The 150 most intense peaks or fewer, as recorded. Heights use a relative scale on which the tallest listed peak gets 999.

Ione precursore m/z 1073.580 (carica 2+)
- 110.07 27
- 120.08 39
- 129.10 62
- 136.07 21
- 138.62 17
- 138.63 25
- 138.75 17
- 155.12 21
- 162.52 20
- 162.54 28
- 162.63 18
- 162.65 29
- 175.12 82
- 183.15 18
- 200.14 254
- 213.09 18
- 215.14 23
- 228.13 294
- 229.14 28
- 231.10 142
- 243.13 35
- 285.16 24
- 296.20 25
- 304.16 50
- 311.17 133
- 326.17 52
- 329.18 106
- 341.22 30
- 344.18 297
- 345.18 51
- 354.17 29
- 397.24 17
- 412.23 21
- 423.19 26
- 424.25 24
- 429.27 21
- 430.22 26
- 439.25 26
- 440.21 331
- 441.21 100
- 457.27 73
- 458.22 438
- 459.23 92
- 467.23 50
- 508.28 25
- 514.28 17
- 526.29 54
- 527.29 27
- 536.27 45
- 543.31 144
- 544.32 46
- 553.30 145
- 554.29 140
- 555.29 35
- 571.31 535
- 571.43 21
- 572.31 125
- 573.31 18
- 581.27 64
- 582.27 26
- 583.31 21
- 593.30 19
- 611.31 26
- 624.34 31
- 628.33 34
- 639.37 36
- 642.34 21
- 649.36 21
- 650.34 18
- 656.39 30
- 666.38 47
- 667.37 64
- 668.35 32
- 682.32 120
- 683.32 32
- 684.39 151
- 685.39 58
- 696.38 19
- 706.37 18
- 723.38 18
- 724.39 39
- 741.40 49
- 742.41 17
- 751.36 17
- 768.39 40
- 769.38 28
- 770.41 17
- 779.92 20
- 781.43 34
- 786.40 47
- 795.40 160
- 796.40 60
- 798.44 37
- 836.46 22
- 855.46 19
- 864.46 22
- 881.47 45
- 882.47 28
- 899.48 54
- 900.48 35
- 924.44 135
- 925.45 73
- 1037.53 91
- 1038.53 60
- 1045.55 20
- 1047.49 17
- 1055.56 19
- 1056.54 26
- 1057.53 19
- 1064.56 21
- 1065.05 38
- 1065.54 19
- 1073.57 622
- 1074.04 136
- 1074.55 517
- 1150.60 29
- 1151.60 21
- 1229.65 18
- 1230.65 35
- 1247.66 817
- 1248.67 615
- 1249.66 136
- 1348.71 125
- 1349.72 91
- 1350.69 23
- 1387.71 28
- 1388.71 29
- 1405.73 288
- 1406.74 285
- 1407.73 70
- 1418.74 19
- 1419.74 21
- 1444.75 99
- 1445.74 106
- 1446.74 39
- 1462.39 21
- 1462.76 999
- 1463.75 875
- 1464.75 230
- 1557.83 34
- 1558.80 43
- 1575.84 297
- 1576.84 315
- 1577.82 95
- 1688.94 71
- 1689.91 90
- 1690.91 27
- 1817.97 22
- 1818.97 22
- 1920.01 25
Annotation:
m/z 175.12: y1+ +R
m/z 304.16: y2+ +E
m/z 467.23: y3+ +Y
m/z 581.27: y4+ +N
m/z 682.32: y5+ +T
m/z 795.40: y6+ +L
m/z 924.44: y7+ +E
m/z 1037.53: y8+ +L
m/z 1150.60: y9+ +L
m/z 1247.66: y10+ +P
m/z 624.34: y10++
m/z 1348.71: y11+ +T
m/z 1405.73: y12+ +G
m/z 1462.76: y13+ +G
m/z 1575.84: y14+ +I
m/z 1688.94: y15+ +L
m/z 1817.97: y16+ +E
m/z 228.13: b2+ +NI
m/z 329.18: b3+ +T
m/z 458.22: b4+ +E
m/z 571.31: b5+ +L
m/z 684.39: b6+ +I
m/z 798.44: b8+ +GG
m/z 899.48: b9+ +T
m/z 1229.65: y10-H2O+
m/z 1388.71: y12-NH3+
m/z 1444.75: y13-H2O+
m/z 1445.74: y13-NH3+
m/z 1557.83: y14-H2O+
m/z 1558.80: y14-NH3+
m/z 311.17: b3-H2O+
m/z 440.21: b4-H2O+
m/z 553.30: b5-H2O+
m/z 554.29: b5-NH3+
m/z 666.38: b6-H2O+
m/z 667.37: b6-NH3+
m/z 724.39: b7-NH3+
m/z 881.47: b9-H2O+
m/z 200.14: a2+
m/z 543.31: a5+
m/z 656.39: a6+
m/z 1064.56: p-H2O++
m/z 1073.57: p++
m/z 213.09: internal TE-H2O
m/z 215.14: internal IT
m/z 231.10: internal TE
m/z 243.13: internal EL
m/z 326.17: internal ITE-H2O
m/z 341.22: internal LIGG
m/z 344.18: internal ITE
m/z 457.27: internal ITEL
m/z 136.07: imm. Y
m/z 229.14: b2+ 13C
m/z 345.18: internal ITE 13C
m/z 441.21: b4-H2O+ 13C
m/z 459.23: b4+ 13C
m/z 544.32: a5+ 13C
m/z 555.29: b5-NH3+ 13C
m/z 572.31: b5+ 13C
m/z 573.31: b5+ 13C2
m/z 582.27: y4+ 13C
m/z 683.32: y5+ 13C
m/z 796.40: y6+ 13C
m/z 882.47: b9-H2O+ 13C
m/z 900.48: b9+ 13C
m/z 925.45: y7+ 13C
m/z 1038.53: y8+ 13C
m/z 1151.60: y9+ 13C
m/z 1248.67: y10+ 13C
m/z 1249.66: y10+ 13C2
m/z 1349.72: y11+ 13C
m/z 1406.74: y12+ 13C
m/z 1446.74: y13-NH3+ 13C
m/z 1463.75: y13+ 13C
m/z 1464.75: y13+ 13C2
m/z 1576.84: y14+ 13C
m/z 1818.97: y16+ 13C
Assignment: NITELIGGTPLLELTNYER [confident, 99%]
Mods: none | Formula: C95H156N24O32 | Intensity explained: 81% | Backbone bonds with an ion: 17 of 18 | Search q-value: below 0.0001 | Species: Akkermansia muciniphila

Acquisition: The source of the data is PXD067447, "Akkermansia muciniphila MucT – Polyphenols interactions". In terms of species, the sample is from Akkermansia muciniphila ATCC BAA-835. The sample: strain: MucT (ATCC BAA-835); material: cells; medium: basal medium; treatment: vehicle control; time: 12 h. Digested with trypsin. Instrument used: Orbitrap Exploris 480. Fragmentation used: HCD.